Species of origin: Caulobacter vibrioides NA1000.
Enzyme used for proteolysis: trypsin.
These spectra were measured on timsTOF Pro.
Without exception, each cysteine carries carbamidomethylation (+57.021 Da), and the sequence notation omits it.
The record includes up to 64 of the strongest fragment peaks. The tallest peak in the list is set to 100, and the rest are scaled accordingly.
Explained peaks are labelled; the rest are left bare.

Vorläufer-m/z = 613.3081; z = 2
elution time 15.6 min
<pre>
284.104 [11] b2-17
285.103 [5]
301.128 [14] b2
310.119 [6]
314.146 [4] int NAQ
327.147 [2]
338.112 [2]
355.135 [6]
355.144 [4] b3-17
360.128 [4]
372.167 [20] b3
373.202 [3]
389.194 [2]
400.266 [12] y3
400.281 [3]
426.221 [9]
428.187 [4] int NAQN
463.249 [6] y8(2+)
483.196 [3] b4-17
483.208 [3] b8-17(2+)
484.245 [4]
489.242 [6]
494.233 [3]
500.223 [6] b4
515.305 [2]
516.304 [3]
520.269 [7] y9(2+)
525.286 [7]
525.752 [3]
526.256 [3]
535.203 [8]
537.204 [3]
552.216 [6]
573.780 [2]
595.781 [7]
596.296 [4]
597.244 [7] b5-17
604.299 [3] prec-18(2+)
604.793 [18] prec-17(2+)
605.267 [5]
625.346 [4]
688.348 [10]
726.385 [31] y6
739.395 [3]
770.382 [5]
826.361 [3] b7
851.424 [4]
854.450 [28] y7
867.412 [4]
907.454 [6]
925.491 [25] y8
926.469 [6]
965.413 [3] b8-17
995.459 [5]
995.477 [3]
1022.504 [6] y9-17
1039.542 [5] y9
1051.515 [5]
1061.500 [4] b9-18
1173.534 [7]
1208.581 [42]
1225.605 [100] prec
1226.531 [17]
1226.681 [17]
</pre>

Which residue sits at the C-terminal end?
Residue: lysine (K).

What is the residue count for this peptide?
Number of residues: 10.

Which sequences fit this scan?
WNAQNPDRPK
Confidence: 99%

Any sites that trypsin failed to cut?
None present.

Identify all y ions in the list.
y3, y6, y7, y8 and y9.